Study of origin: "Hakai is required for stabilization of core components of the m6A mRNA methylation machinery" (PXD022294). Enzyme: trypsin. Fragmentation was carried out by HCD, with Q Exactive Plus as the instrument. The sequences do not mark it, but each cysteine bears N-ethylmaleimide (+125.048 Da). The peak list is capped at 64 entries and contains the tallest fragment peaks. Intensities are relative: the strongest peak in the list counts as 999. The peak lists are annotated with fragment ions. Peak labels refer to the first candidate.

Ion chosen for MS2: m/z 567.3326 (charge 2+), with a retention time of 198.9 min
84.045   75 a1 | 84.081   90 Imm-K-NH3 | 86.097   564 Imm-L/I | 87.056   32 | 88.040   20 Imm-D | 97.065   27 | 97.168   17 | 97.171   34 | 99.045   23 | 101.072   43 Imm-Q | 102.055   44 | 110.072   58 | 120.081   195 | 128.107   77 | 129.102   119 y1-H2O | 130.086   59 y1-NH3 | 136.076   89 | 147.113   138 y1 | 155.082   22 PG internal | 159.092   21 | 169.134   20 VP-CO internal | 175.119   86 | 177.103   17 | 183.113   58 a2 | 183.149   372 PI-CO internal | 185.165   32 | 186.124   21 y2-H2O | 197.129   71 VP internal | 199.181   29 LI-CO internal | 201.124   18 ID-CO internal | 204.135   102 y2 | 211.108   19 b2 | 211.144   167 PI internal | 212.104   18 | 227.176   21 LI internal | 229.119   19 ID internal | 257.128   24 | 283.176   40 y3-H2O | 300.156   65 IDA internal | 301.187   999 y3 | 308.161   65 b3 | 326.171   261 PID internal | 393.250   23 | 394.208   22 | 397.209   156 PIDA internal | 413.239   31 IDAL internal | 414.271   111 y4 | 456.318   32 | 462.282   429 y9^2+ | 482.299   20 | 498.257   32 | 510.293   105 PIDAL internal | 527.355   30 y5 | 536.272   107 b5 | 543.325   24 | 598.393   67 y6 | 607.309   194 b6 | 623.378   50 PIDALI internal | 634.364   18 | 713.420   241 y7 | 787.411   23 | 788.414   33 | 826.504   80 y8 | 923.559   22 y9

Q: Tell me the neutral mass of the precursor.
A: 1132.651 Da, found by subtracting 1.00728 from the m/z and multiplying the difference by 2.

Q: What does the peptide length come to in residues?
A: It contains 11 residues.

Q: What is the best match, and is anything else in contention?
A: (pyro)-QVPIDALIPGK
Confidence: confident, 99%
Not ruled out: none in contention

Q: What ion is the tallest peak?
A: The m/z 301.187 peak is y3, meaning the last 3 residues (PGK), charge 1+.

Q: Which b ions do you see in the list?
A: b2, b3, b5 and b6.

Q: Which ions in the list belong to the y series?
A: y1, y2, y3, y4, y5, y6, y7, y8 and y9.

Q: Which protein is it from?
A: Alpha-aminoadipic semialdehyde synthase, mitochondrial (BEST:CK02318, Q6NP53), residues 128 to 138 (other genes whose proteins hold it: 1).